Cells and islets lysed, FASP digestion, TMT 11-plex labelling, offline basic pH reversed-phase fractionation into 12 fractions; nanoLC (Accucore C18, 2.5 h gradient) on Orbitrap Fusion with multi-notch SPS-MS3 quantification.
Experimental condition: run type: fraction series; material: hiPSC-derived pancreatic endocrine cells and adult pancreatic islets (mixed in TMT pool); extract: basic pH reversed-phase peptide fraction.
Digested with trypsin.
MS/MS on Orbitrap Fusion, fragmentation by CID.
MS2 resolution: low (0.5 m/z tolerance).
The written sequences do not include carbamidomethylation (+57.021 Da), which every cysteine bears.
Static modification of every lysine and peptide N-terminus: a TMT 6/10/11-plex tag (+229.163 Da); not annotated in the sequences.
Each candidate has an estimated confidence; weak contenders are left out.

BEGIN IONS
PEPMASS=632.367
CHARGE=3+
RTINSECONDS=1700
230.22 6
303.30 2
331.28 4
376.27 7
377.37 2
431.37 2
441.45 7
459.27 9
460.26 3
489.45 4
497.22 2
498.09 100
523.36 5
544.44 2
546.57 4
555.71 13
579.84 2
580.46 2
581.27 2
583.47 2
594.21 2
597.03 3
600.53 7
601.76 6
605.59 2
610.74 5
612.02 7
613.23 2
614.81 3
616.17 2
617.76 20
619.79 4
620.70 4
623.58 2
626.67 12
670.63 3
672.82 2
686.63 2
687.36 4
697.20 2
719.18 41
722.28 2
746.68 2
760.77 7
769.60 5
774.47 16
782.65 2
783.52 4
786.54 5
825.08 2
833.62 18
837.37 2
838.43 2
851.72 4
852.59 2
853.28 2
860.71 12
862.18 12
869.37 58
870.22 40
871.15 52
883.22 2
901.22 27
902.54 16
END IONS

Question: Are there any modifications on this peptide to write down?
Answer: No reportable modification.

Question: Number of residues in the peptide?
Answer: It contains 10 residues.

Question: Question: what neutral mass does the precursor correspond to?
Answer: (m/z − 1.00728) × 3 = 1894.079 Da.

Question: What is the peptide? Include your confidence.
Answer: TQPTEDNKFK
Estimated confidence: 0.99
Also possible: none in contention

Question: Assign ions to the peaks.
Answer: y1 (376.27) | y2 (523.36) | y4++ (498.09) | y5++ (555.71) | y7++ (670.63) | y8++ (719.18) | b1 (331.28) | b2 (459.27) | b5 (786.54) | b6 (901.22) | precursor-H2O+++ (626.67) | y1 M+1 (377.37) | b2 M+1 (460.26)

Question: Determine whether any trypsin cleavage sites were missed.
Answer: The number of missed sites is 1: after K8.

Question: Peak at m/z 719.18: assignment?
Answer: Peak at m/z 719.18, assigned y8++: the last 8 residues (PTEDNKFK), charge 2+.